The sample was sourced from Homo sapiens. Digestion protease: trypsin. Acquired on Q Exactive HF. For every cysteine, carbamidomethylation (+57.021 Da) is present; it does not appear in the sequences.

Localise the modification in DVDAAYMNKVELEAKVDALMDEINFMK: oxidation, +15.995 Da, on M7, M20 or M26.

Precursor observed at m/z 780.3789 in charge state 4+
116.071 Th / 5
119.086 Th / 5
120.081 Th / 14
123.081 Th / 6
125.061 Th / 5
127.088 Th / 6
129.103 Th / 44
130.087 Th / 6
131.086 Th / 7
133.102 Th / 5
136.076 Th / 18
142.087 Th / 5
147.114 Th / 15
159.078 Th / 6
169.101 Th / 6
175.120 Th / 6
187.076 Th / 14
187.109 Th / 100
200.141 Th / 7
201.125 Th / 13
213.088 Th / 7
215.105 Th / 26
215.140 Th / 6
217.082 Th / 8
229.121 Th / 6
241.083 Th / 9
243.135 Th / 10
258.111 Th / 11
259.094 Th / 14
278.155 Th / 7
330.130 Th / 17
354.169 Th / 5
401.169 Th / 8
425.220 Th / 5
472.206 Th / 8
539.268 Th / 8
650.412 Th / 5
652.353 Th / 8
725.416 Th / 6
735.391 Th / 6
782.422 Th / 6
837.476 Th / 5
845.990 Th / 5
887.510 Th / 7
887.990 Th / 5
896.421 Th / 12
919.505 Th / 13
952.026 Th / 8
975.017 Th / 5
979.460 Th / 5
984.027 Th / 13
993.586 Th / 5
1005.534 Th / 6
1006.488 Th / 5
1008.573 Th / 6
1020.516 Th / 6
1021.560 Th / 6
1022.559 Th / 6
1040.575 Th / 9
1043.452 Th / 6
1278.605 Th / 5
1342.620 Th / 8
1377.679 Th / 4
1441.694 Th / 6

Modification at M20 explains y4 at 539.268, y5 at 652.353 and y7 at 896.421; modification at M26 does not. Ion(s) y8 at 1043.452, y11 at 1342.620 and y12 at 1441.694: match for M20, no match for M7. Result: site M20, DVDAAYMNKVELEAKVDALM[Oxidation]DEINFMK.

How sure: 0.99
Fragment assignments: 147.11 (y1), 278.16 (y2), 425.22 (y3), 539.27 (y4), 652.35 (y5), 896.42 (y7), 1043.45 (y8), 1342.62 (y11), 1441.69 (y12), 1006.49 (y17^2), 215.11 (b2), 330.13 (b3), 401.17 (b4), 472.21 (b5), 129.10 (y1-H2O), 130.09 (y1-NH3), 979.46 (y8-CH4SO), 1278.61 (y11-CH4SO), 1377.68 (y12-CH4SO), 187.11 (a2), 200.14 (internal AK), 201.13 (internal VE-CO), 215.14 (internal EL-CO), 229.12 (internal VE), 243.14 (internal EL), 258.11 (internal DAA), 120.08 (imm F), 136.08 (imm Y)